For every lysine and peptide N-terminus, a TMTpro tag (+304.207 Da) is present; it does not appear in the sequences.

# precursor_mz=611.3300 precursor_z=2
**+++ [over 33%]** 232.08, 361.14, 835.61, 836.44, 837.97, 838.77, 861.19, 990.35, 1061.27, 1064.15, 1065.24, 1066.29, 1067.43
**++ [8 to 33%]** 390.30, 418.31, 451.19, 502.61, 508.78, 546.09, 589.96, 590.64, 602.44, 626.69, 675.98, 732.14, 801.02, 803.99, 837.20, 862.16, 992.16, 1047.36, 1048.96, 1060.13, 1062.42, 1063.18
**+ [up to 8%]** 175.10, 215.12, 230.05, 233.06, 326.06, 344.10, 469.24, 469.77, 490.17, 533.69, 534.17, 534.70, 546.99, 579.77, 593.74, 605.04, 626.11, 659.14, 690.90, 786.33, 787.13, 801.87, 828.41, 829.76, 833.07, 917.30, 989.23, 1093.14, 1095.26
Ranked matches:
#1 LQWEEGR | firm
Modifications: only the fixed ones
Molecular formula: C48[13C]7H85N13[15N]2O16
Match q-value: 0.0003
Precursor neutral mass: 1220.645 Da
Fragment assignments: [(990.35, "b5+"), (861.19, "b4+"), (361.14, "y3+"), (232.08, "y2+"), (602.44, "precursor-H2O++"), (546.09, "b2+"), (418.31, "b1+"), (732.14, "b3+"), (803.99, "y6+"), (1047.36, "b6+"), (675.98, "y5+"), (862.16, "b4+ iso1"), (390.30, "a1+"), (787.13, "y6-NH3+"), (344.10, "y3-NH3+"), (546.99, "b2+ iso1"), (786.33, "y6-H2O+"), (659.14, "y5-NH3+"), (490.17, "y4+"), (175.10, "y1+")]

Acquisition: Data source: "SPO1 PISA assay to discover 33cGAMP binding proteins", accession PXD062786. The sample was taken from Bacillus phage SPO1. The sample: material: phage-infected cell lysate; extract: soluble protein after heat treatment (PISA); multiplexed conditions: buffer control, 3′3′-cGAMP 200 µM, 3′3′-cGG 200 µM; heat gradient 48–58 °C. The protease here was trypsin. These are CID spectra acquired on Orbitrap Eclipse. Fragments were measured at unit resolution, so match them within 0.5 m/z.